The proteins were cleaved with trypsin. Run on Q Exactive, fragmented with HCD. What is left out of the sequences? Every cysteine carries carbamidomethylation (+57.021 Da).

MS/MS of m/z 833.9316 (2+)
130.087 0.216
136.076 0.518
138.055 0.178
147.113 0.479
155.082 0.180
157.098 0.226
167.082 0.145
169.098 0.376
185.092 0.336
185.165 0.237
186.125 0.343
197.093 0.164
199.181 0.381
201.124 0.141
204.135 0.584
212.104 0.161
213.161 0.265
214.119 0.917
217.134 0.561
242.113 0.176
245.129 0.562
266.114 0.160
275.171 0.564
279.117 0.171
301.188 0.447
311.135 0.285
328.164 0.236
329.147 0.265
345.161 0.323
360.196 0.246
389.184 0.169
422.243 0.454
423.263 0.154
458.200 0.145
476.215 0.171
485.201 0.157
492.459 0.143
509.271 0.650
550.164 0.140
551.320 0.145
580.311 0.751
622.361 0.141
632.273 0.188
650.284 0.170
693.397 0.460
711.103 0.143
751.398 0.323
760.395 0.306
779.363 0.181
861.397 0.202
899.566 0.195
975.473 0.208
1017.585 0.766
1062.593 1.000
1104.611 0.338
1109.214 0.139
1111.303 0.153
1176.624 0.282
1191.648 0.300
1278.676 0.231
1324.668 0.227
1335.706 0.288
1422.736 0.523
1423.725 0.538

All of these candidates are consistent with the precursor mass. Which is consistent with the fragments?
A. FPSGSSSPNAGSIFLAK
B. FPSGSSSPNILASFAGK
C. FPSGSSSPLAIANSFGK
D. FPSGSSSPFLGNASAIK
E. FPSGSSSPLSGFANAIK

Answer: B, FPSGSSSPNILASFAGK. Ion matches (b and y): 12 for A, 18 for B, 13 for C, 12 for D and 12 for E.

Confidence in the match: confident, 99%
Fragment ions:
130.087	y1-NH3
147.113	y1
157.098	int. PS-CO
167.082	int. PS-H2O
185.092	int. PS
186.125	y2-H2O
204.135	y2
212.104	int. PN
217.134	a2
242.113	int. PSG
245.129	b2
275.171	y3
329.147	int. PSGS
389.184	b4
422.243	y4
458.200	b5-H2O
476.215	b5
509.271	y5
580.311	y6
632.273	b7-H2O
650.284	b7
693.397	y7
751.398	y16-H2O 2+
760.395	y16 2+
1017.585	y10
1104.611	y11
1191.648	y12
1278.676	y13
1335.706	y14
1422.736	y15